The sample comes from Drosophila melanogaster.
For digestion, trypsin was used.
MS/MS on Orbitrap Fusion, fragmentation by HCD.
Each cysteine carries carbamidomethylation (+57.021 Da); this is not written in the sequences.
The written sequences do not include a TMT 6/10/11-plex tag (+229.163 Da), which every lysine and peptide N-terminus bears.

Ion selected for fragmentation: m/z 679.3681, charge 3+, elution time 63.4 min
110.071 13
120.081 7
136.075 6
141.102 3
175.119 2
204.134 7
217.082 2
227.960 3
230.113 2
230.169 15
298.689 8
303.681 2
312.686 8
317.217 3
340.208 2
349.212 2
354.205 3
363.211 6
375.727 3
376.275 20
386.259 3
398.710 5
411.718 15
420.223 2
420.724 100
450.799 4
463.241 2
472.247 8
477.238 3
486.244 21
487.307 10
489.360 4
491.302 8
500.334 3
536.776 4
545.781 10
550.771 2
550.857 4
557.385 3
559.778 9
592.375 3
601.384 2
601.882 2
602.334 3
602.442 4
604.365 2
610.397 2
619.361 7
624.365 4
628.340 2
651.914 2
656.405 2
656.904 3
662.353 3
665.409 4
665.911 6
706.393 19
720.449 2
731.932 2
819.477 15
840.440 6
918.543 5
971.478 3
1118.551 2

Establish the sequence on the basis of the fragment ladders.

The precursor sits at m/z 679.3681 with charge 3+, so the neutral mass is 2035.082 Da.

Beginning at water plus a proton (19.018), read the y ions from the C-terminus:
y1 376.275: +357.257 = K(+229.16)
y2 491.302: +115.027 = D
y3 619.361: +128.059 = Q
y4 706.393: +87.032 = S
y5 819.477: +113.084 = L/I
y6 918.543: +99.066 = V
From: last y ion; to: whole peptide (MH+); difference: 1117.55 = an unresolved gap

b ions in order from the N-terminus, measured from a proton (1.007):
b ion 386.259: +385.252 = a gap, perhaps R, or G + V, after taking off the terminal +229.16
b ion 487.307: +101.048 = T
b ion 624.365: +137.058 = H
b ion 840.440: +216.075 = a gap, perhaps D + T, or E + S
b ion 971.478: +131.038 = M
b ion 1118.551: +147.073 = F

Putting the steps together: [gap 385.252]TH[gap 216.075]MFVLSQDK. This is not a full sequence. I and L are not distinguished.

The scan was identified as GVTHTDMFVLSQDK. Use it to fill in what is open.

- [TMT6plex]-GV: calculated 385.253, observed 385.252
- TD: calculated 216.075, observed 216.075
Its calculated mass is 2035.081 Da, and the precursor gives 2035.082.

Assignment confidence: secure
Annotated peaks:
imm. H	110.071
imm. F	120.081
int(TD)	217.082
intact tag	230.169
b4-H2O²⁺	303.681
b4²⁺	312.686
b5-H2O²⁺	354.205
b5²⁺	363.211
y1	376.275
b2	386.259
b6-H2O²⁺	411.718
b6²⁺	420.724
b7-H2O²⁺	477.238
b7²⁺	486.244
b3	487.307
y2	491.302
b8-H2O²⁺	550.771
b8²⁺	559.778
y3-NH3	602.334
y3	619.361
b4	624.365
y4	706.393
y5	819.477
b6	840.440
y6	918.543
b7	971.478
b8	1118.551